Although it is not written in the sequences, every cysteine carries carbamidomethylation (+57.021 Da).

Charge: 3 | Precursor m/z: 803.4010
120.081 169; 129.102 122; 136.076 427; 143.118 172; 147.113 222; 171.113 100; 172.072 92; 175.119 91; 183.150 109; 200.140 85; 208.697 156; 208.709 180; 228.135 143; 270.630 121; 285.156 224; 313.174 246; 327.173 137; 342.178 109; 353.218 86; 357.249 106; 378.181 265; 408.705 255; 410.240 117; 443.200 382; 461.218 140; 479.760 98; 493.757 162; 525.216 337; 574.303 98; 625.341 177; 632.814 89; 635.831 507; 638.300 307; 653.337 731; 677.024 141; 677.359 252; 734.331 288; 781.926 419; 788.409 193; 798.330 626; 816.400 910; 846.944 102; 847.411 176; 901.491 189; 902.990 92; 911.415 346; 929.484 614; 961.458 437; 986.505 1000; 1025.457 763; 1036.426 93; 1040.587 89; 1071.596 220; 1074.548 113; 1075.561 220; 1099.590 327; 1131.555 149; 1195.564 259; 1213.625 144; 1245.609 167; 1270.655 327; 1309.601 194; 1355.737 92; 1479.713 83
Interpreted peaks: {"147.113": "y1 +K", "378.181": "y3 +CA", "525.216": "y4 +M[Oxidation]", "638.300": "y5 +L", "798.330": "y6 +C", "911.415": "y7 +L", "1025.457": "y8 +N", "1195.564": "y10 +GL", "1309.601": "y11 +N", "1479.713": "y13 +GL", "443.200": "b4", "270.630": "b5^2 +P", "653.337": "b6 +I", "327.173": "b6^2", "816.400": "b7 +Y", "408.705": "b7^2", "929.484": "b8 +L", "986.505": "b9 +G", "493.757": "b9^2", "1099.590": "b10 +L", "1213.625": "b11 +N", "1270.655": "b12 +G", "635.831": "b12^2", "1131.555": "b20^2", "129.102": "y1-H2O", "200.140": "y2-H2O", "461.218": "y4-CH4SO", "574.303": "y5-CH4SO", "734.331": "y6-CH4SO", "847.411": "y7-CH4SO", "961.458": "y8-CH4SO", "1074.548": "y9-CH4SO", "1245.609": "y11-CH4SO", "625.341": "a6", "788.409": "a7", "901.491": "a8", "1071.596": "a10", "143.118": "int(LG-CO)", "171.113": "int(LG)", "172.072": "int(GN)", "228.135": "int(LN)", "285.156": "int(GLN)", "342.178": "int(GLNG)", "136.076": "immonium Y"}
Best hit: DRGNPIYLGLNGLNLCLM[Oxidation]CAK
Reliability: 99%
Intensity explained: 81%; Source protein: Interleukin-36 alpha (IL36A, Q9UHA7); Organism: Homo sapiens; Neutral mass: 2407.181 Da

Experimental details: Sample origin: Homo sapiens. Sample details: material: stimulated saliva; extract: LysC and trypsin digest; method: nano-LC C18 reversed phase, Q Exactive HF, top12 DDA HCD. Proteins were subjected to digestion with trypsin. Tandem mass spectra were obtained by HCD.